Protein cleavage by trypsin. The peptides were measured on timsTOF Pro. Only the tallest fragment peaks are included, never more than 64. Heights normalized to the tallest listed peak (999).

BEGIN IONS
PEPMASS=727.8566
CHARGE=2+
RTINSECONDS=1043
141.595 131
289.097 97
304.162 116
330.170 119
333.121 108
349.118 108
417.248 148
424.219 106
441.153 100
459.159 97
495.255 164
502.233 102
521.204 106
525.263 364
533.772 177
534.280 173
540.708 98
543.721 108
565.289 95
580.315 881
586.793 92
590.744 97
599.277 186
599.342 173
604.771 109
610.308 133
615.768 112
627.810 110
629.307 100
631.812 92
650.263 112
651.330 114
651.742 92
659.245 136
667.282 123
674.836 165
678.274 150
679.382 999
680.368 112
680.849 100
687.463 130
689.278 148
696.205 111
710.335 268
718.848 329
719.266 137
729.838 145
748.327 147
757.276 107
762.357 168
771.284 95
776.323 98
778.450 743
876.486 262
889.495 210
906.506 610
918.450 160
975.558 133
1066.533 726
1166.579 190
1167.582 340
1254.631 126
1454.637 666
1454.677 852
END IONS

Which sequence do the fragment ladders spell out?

For precursor m/z 727.8566 and charge 2+: neutral mass 1453.699 Da.

y ladder as read from the C-terminus, with water plus a proton (19.018) as the base:
y2 304.162: +285.144 = maybe E + R, or V + W; order not shown
y3 417.248: +113.086 = L/I
y4 580.315: +163.067 = Y
y5 679.382: +99.067 = V
y6 778.450: +99.068 = V
y7 906.506: +128.056 = Q
y8 1066.533: +160.027 = C(+57.02)
y9 1167.582: +101.049 = T
y10 1254.631: +87.049 = S
MH+ minus the last y ion: 200.07 = maybe A + E; order not shown

These singly charged ions give only part of the sequence: <gap 200.07>STC[Carbamidomethyl]QVVYL<gap 285.144>. L stands for leucine or isoleucine, which have the same mass.

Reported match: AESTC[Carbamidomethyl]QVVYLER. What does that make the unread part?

- AE: calculated 200.080, observed 200.07
- ER: calculated 285.144, observed 285.144
Its calculated mass is 1453.687 Da, and the precursor gives 1453.699.

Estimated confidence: firm
Identified fragments: 289.10 is int(C[Carbamidomethyl]Q), 304.16 is y2, 349.12 is int(STC[Carbamidomethyl]), 417.25 is y3, 525.26 is y8-NH3²⁺, 533.77 is y8²⁺, 580.32 is y4, 627.81 is y10²⁺, 659.25 is b6-H2O, 679.38 is y5, 718.85 is precursor-H2O²⁺, 748.33 is a7, 776.32 is b7, 778.45 is y6, 889.50 is y7-NH3, 906.51 is y7, 1066.53 is y8, 1167.58 is y9, 1254.63 is y10